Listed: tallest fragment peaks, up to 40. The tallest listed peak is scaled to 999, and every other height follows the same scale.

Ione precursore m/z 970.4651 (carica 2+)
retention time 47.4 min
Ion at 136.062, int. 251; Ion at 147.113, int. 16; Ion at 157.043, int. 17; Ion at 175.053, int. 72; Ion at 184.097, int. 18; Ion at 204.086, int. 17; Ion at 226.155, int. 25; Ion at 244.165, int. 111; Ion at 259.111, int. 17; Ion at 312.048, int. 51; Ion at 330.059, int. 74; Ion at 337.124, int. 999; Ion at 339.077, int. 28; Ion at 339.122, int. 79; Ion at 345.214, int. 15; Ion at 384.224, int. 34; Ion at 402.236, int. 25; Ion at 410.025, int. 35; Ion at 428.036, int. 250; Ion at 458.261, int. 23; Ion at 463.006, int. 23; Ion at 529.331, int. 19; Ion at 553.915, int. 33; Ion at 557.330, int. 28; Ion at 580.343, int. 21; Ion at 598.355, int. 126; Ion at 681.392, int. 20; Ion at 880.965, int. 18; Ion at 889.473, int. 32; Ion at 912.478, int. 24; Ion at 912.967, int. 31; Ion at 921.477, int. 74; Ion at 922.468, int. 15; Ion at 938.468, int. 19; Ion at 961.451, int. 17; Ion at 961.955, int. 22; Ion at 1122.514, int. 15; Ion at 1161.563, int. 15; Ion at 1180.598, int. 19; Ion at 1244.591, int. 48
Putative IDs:
  KTEVVM[+15.9949]NSQQT[+79.9663]PVGTPK [high, 98%]
PTMs: oxidation on M6 and phosphorylation on T11 | Elemental formula: C78H135N22O31PS | Mass error: +1.8 ppm | Matched intensity: 24% | Cleavages seen: 9 of 16 | Neutral mass: 1938.916 Da | Residues whose order the peaks leave open: K1-V4, M6-N7, S8-Q10, P12-V13
Peak labels: 598.355: y6, 244.165: y2, 921.477: precursor-98(2+), 1244.591: b11-98, 384.224: y4-18, 557.330: b5, 402.236: y4, 226.155: y2-18, 458.261: b4, 961.955: precursor-17(2+), 580.343: y6-18, 681.392: y7-98, 938.468: precursor-64(2+), 529.331: a5, 961.451: precursor-18(2+), 147.113: y1, 1122.514: y10, 345.214: y3, 1161.563: b10

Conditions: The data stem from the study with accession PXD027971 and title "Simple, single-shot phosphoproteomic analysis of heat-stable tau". Organisms in this study: Macaca mulatta and Rattus norvegicus. Recorded for this sample: material: dorsolateral prefrontal cortex; time: 28.6 years of age; age group: aged; extract: heat-stable fraction, TiO2 phosphopeptide enrichment. Proteins were cut into peptides with trypsin. Spectrometer: Q Exactive.